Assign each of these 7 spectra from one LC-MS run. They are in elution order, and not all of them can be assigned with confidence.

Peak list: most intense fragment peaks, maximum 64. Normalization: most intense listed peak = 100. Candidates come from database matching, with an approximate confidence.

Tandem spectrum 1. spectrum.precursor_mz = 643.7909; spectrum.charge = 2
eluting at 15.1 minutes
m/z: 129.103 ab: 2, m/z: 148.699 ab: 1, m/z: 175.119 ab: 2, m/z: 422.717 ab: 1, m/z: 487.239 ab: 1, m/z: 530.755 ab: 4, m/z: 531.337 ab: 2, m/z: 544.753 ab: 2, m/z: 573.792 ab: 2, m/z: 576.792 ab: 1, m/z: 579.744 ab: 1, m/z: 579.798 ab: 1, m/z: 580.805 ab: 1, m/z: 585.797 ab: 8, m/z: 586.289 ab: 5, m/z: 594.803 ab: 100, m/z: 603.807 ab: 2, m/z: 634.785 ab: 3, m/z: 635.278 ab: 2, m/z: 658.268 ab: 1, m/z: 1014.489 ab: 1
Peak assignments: y1 (175.12) | y4 (531.34) | y9^2 (579.74) | y7-98^2 (422.72) | y8-98^2 (487.24) | y9-98^2 (530.76) | b6-98 (658.27) | b9-98 (1014.49) | parent-98^2 (594.80) | parent-18^2 (634.79) | parent-17^2 (635.28)
Peptide call: KSES[+79.9663]EDSIRR
Confidence: fairly confident, 95%
Precursor mass error: +0.7 ppm
Bond coverage: 3 of 9
Neutral mass: 1285.567 Da

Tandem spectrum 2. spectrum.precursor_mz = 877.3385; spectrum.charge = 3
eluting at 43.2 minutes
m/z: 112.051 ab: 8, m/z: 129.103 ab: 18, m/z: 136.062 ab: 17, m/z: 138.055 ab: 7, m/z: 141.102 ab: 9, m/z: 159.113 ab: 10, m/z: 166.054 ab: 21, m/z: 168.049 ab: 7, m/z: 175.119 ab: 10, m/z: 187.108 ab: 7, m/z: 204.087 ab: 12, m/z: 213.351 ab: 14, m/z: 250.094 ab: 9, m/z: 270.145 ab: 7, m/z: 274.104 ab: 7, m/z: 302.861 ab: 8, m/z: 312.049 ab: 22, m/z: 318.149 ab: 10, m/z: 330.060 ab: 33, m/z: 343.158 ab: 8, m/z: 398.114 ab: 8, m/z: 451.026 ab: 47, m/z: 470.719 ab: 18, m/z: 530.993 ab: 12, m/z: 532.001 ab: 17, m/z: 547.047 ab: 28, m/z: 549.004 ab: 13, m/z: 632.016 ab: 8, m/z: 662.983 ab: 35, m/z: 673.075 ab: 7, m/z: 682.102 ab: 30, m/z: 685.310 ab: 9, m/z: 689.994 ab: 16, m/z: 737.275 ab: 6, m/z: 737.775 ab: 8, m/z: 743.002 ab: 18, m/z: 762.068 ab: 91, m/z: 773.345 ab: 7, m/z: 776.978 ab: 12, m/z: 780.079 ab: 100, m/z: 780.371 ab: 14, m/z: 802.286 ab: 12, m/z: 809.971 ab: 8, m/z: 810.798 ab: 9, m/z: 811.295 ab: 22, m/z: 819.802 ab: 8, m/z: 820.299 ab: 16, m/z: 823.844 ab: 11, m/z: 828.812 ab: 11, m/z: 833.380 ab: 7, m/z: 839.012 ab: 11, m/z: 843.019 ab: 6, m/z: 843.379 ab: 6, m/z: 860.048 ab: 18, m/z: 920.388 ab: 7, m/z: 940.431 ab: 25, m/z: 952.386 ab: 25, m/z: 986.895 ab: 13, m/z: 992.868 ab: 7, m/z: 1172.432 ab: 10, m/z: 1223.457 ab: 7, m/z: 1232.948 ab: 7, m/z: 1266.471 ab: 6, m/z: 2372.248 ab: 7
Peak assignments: y1 (175.12) | y5 (685.31) | y5^2 (343.16) | y7 (843.38) | y8 (940.43) | y8^2 (470.72) | b2 (187.11) | b3-18 (270.15) | a2 (159.11)
Peptide call: VSTGDTSPC[+57.0215]GTEEDSS[+79.9663]PASPM[+15.9949]HER
Confidence: doubtful, 25%
Also possible: VSTGDTS[+79.9663]PC[+57.0215]GTEEDSSPASPM[+15.9949]HER - doubtful, 20%; VSTGDTSPC[+57.0215]GTEEDS[+79.9663]SPASPM[+15.9949]HER - doubtful, 10%; anything else - tentative, 45%
Localization is not certain.
Neutral mass: 2628.994 Da

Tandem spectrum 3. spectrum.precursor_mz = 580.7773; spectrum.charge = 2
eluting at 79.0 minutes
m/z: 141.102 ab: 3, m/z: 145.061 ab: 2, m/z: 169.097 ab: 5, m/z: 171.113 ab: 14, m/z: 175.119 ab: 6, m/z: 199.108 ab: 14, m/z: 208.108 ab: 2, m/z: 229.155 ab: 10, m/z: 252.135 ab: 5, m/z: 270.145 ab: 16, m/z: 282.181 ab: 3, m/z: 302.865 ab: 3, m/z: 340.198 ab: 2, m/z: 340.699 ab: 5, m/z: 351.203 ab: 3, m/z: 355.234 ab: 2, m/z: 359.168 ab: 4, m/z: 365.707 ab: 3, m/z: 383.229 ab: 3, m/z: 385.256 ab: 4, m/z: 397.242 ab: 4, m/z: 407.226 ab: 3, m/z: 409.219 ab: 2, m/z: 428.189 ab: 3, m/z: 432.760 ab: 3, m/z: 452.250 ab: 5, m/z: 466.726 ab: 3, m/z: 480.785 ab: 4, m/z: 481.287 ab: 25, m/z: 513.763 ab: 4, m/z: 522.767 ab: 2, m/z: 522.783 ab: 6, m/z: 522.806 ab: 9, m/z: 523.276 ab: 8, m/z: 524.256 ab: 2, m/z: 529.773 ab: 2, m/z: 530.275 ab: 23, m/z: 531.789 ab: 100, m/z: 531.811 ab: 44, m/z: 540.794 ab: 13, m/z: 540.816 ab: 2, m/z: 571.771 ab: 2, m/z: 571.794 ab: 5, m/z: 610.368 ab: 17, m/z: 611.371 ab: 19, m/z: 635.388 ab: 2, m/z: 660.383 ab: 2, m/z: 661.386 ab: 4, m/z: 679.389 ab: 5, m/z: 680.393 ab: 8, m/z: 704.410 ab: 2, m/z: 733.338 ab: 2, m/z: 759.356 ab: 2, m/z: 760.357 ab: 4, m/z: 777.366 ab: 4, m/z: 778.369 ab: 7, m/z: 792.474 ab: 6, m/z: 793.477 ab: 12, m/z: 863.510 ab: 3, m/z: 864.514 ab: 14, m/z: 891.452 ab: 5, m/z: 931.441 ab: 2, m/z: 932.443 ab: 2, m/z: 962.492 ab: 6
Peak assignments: y1 (175.12) | y3 (409.22) | y5 (635.39) | b3 (359.17) | y6-98 (704.41) | b4-98 (428.19) | parent-98^2 (531.79) | parent-18^2 (571.77)
Peptide call: RSDS[+79.9663]LLSFR
Confidence: confident, 98%
Precursor mass error: +1.2 ppm
Bond coverage: 4 of 8
Protein: Cdc42 effector protein 1 (CDC42EP1, Q00587)
Neutral mass: 1159.540 Da

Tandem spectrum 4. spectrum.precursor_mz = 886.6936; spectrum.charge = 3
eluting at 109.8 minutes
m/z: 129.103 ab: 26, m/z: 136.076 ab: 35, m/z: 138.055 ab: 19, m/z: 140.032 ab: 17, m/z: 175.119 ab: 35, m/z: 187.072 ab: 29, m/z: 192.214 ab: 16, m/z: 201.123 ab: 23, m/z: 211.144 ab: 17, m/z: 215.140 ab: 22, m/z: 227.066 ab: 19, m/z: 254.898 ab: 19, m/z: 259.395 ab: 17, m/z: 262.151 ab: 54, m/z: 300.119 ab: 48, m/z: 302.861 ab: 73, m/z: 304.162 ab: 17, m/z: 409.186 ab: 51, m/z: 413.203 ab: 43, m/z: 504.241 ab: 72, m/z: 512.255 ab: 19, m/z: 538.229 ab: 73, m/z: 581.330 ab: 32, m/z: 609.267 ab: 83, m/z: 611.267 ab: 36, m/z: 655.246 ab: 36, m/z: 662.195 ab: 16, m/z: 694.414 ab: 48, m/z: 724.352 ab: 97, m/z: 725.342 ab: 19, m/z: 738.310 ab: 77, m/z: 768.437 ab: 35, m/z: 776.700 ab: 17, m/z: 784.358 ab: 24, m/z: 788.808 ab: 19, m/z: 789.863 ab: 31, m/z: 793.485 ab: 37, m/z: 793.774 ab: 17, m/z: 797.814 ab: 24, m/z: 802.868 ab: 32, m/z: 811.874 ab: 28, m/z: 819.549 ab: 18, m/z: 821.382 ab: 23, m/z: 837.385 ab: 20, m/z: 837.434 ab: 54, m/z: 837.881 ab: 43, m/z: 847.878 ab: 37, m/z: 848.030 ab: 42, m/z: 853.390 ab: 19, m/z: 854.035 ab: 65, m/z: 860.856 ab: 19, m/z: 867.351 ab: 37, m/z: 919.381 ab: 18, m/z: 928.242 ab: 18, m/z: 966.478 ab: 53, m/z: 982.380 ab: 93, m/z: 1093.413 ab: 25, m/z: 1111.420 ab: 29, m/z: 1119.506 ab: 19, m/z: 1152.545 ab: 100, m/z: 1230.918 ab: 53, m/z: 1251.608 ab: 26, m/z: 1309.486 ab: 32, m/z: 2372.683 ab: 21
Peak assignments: y1 (175.12) | y2 (262.15) | y3 (409.19) | y4 (538.23) | y5 (609.27) | y6 (738.31) | y7 (867.35) | y8 (982.38) | y9 (1111.42) | b2 (211.14) | b4 (413.20) | b7 (724.35) | b8 (837.43) | b9 (966.48) | b11 (1152.55) | b12 (1251.61) | y9-18 (1093.41) | y11-98 (1309.49) | y11-98^2 (655.25) | y14-98^2 (797.81) | parent-98^3 (854.04) | internal EG (187.07) | internal PSD (300.12) | internal PSDPDV (611.27)
Peptide call: LPSDPDVLEGEVT[+79.9663]DEDEEAEM[+15.9949]SR
Confidence: confident, 99%
Precursor mass error: +0.5 ppm
Bond coverage: 16 of 22
Protein: Inactive phospholipase C-like protein 1 (PLCL1, Q15111)
Neutral mass: 2657.059 Da

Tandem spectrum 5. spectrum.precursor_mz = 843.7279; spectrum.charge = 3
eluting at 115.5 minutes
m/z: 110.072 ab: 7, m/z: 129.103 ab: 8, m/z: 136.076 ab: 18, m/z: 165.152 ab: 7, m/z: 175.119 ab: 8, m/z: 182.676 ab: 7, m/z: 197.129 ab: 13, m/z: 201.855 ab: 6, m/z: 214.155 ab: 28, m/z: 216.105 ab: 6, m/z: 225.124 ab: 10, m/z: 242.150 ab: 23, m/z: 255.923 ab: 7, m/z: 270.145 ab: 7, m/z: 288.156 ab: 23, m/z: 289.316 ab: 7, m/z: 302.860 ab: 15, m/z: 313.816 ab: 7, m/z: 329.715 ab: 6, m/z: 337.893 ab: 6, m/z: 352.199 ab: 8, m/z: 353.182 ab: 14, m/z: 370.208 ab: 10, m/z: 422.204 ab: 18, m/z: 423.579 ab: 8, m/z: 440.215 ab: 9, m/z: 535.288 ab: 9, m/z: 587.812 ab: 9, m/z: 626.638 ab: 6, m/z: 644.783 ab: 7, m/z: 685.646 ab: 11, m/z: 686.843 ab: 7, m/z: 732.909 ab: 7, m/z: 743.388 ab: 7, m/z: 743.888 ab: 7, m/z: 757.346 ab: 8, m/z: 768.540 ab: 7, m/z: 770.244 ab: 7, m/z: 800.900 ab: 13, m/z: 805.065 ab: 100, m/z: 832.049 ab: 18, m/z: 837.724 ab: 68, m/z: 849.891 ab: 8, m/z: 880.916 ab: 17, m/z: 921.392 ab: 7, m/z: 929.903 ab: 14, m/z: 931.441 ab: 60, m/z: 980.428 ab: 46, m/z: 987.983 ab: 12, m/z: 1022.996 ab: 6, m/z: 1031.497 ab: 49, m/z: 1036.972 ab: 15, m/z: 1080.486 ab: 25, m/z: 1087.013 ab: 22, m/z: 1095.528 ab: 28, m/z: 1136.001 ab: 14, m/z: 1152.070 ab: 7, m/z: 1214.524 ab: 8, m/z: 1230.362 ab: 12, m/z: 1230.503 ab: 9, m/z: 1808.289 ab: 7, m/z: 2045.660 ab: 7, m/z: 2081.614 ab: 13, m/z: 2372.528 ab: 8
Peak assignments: y1 (175.12) | y10^2 (587.81) | y14^2 (849.89) | y15^2 (929.90) | y16^2 (980.43) | y17^2 (1036.97) | y18^2 (1080.49) | b2 (242.15) | b3 (370.21) | y12-98^2 (686.84) | y13-98^2 (743.39) | y14-98^2 (800.90) | y15-98^2 (880.92) | y15-17^2 (921.39) | y16-98^2 (931.44) | y17-98^2 (987.98) | y18-98^2 (1031.50) | y19-98^2 (1095.53) | y19-17^2 (1136.00) | y20-98^2 (1152.07) | b2-17 (225.12) | b3-18 (352.20) | b3-17 (353.18) | b4-17 (440.22) | a2 (214.16) | parent-18^3 (837.72) | y13-98^2 13C (743.89)
Peptide call: QLQSLTC[+57.0215]DLES[+79.9663]LRGTNESLER
Confidence: leaning, 75%
Also possible: QLQSLTC[+57.0215]DLESLRGTNES[+79.9663]LER - doubtful, 20%; QLQSLTC[+57.0215]DLESLRGT[+79.9663]NESLER - doubtful, 5%
Localization is not certain.
Protein: Glial fibrillary acidic protein (GFAP, P14136)
Neutral mass: 2528.162 Da

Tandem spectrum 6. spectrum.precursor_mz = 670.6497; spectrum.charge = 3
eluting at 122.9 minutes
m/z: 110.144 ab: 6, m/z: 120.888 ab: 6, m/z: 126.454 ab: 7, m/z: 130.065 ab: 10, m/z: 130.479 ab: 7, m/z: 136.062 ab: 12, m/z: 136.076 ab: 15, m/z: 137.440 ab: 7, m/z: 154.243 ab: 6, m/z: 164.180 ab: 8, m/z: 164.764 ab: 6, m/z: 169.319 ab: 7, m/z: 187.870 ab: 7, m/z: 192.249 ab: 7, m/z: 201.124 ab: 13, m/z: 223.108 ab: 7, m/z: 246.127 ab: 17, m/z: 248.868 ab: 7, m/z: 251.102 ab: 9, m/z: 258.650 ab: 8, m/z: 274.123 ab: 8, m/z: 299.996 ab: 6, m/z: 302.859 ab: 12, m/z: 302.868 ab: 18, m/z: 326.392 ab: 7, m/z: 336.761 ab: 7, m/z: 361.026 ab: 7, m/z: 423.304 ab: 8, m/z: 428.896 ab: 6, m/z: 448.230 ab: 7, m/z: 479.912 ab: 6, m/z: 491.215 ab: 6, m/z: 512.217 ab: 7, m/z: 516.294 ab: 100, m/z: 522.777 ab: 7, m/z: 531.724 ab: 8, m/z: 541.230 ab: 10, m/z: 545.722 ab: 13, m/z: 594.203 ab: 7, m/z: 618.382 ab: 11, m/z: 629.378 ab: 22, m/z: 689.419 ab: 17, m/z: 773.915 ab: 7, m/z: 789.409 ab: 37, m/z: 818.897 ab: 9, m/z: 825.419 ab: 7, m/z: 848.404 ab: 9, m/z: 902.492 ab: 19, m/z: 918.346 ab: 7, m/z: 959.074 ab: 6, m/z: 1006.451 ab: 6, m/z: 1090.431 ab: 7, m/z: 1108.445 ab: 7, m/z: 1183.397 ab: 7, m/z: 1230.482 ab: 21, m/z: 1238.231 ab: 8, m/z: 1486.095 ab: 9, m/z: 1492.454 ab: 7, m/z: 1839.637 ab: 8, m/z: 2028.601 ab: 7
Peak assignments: y4 (516.29) | y4^2 (258.65) | y5 (629.38) | y6 (789.41) | y7 (902.49) | b9 (1108.45) | b4-98 (448.23) | b9-18 (1090.43) | b9-18^2 (545.72) | imm Y (136.08)
Peptide call: LQHS[+79.9663]PSQSYLC[+57.0215]IPFPR
Confidence: leaning, 75%
Also possible: LQHSPS[+79.9663]QSYLC[+57.0215]IPFPR - doubtful, 5%; LQHSPSQS[+79.9663]YLC[+57.0215]IPFPR - doubtful, 5%; anything else - doubtful, 15%
Localization is not certain.
Protein: Mitogen-activated protein kinase kinase kinase 9 (MAP3K9, P80192)
Neutral mass: 2008.927 Da

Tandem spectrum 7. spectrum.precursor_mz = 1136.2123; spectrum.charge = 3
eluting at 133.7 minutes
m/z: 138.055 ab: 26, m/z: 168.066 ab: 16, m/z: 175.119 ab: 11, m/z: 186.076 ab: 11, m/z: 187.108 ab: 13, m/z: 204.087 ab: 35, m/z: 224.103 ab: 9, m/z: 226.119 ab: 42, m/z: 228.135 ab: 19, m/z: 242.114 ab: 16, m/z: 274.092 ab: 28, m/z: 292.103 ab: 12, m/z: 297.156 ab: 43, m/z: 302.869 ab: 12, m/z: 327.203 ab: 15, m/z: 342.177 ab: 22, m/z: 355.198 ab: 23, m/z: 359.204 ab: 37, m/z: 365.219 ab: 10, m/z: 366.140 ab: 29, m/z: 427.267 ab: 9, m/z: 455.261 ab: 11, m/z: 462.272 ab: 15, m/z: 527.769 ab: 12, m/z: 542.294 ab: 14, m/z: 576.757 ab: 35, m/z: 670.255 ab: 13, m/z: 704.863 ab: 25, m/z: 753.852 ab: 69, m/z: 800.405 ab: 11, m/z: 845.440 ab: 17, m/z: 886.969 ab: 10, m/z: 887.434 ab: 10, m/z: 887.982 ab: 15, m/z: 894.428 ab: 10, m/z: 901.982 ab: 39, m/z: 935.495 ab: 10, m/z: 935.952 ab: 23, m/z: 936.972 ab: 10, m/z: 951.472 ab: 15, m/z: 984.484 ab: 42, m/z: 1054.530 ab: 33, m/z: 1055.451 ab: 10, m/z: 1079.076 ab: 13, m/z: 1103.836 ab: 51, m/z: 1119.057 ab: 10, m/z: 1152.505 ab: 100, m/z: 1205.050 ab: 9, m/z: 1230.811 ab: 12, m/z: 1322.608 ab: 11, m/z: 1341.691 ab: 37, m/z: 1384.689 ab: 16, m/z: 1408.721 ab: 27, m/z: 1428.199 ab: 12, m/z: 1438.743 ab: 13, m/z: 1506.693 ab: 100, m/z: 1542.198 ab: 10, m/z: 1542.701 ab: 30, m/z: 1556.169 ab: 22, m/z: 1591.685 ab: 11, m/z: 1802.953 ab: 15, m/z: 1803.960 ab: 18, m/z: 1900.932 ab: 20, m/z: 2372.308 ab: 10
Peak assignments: y1 (175.12) | y3 (359.20) | y6 (670.26) | y10 (1055.45) | y11 (1152.51) | y11^2 (576.76) | y13 (1322.61) | y15 (1506.69) | y15^2 (753.85) | y18^2 (887.43) | y19^2 (935.95) | y20^2 (984.48) | b2 (228.14) | b3 (342.18) | b4 (455.26) | b5 (542.29) | b18^2 (894.43) | b19 (1900.93) | y11-98 (1054.53) | y11-98^2 (527.77) | y15-98 (1408.72) | y15-98^2 (704.86) | y19-98^2 (886.97) | y20-98^2 (935.50) | b14-98 (1341.69) | b15-98 (1438.74) | b18-98^2 (845.44) | b19-98 (1802.95) | b19-98^2 (901.98) | b23-98^2 (1079.08) | b23-18^2 (1119.06) | a4 (427.27) | internal GSP-18 (224.10) | internal GSP (242.11) | internal GLPS (355.20) | internal PPGL (365.22) | internal PPPGL (462.27) | b19-98 13C (1803.96)
Peptide call: LNNLSPAPHLAS[+79.9663]GSPPPGLPSGLPSGLQSGS[+79.9663]PSR
Confidence: doubtful, 25%
Also possible: LNNLSPAPHLAS[+79.9663]GSPPPGLPSGLPSGLQS[+79.9663]GSPSR - doubtful, 20%; LNNLS[+79.9663]PAPHLASGSPPPGLPSGLPSGLQSGS[+79.9663]PSR - doubtful, 10%; LNNLSPAPHLASGS[+79.9663]PPPGLPSGLPSGLQSGS[+79.9663]PSR - doubtful, 10%; anything else - doubtful, 35%
Localization is not certain.
Neutral mass: 3405.615 Da

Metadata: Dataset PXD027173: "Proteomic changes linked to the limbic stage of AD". Taxonomy: Homo sapiens. Postmortem brain regions affected in the limbic stage of Alzheimer's disease (Braak III-IV) were compared with control brains by global proteomics, acetylation stoichiometry and phosphoproteomics. The regions are total hippocampus, CA1, entorhinal cortex and perirhinal cortex. Only 7 runs are deposited here, all from Alzheimer's disease tissue, mostly phosphoproteome runs. Enzyme used for proteolysis: trypsin. Acquisition: HCD on Q Exactive HF.